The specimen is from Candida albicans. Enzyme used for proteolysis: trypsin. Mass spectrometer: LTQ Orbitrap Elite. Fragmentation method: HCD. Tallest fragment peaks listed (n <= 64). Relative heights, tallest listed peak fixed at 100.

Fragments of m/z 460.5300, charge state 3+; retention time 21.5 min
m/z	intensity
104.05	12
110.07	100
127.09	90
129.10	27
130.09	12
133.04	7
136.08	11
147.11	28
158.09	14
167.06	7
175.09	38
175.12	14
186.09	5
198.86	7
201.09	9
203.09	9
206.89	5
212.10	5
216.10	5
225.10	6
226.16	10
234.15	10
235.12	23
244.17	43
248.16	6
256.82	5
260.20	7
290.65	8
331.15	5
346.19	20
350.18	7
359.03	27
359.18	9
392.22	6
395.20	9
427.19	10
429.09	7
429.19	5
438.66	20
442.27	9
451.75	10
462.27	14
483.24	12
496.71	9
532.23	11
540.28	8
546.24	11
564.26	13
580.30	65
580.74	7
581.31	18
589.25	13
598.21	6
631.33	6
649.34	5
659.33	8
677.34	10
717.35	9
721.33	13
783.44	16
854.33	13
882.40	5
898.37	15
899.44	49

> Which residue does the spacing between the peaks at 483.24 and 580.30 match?
That is a gap of 97.06, so it matches proline (P) (residue mass 97.05).

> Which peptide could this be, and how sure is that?
AMNAC[Carbamidomethyl]DHPHGGGR (confidence 99%)

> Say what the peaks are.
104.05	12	imm. M
110.07	100	imm. H
127.09	90	?
129.10	27	?
130.09	12	?
133.04	7	imm. C(cam)
136.08	11	?
147.11	28	?
158.09	14	y1-17
167.06	7	?
175.09	38	a2
175.12	14	y1
186.09	5	?
198.86	7	?
201.09	9	?
203.09	9	b2
206.89	5	?
212.10	5	?
216.10	5	?
225.10	6	?
226.16	10	?
234.15	10	?
235.12	23	?
244.17	43	?
248.16	6	?
256.82	5	?
260.20	7	?
290.65	8	y6^2
331.15	5	?
346.19	20	y4
350.18	7	?
359.03	27	?
359.18	9	y7^2
392.22	6	?
395.20	9	?
427.19	10	?
429.09	7	?
429.19	5	?
438.66	20	?
442.27	9	?
451.75	10	?
462.27	14	?
483.24	12	y5
496.71	9	y9^2
532.23	11	y10^2
540.28	8	?
546.24	11	?
564.26	13	?
580.30	65	y6
580.74	7	y11-17^2
581.31	18	?
589.25	13	y11^2
598.21	6	?
631.33	6	?
649.34	5	?
659.33	8	?
677.34	10	?
717.35	9	y7
721.33	13	?
783.44	16	?
854.33	13	?
882.40	5	?
898.37	15	?
899.44	49	?

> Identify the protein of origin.
Large ribosomal subunit protein uL2m (CAALFM_C300450CA, Q5A7P6), residues 312 to 324.

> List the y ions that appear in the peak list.
y1, y4, y5, y6, y7, y9, y10 and y11.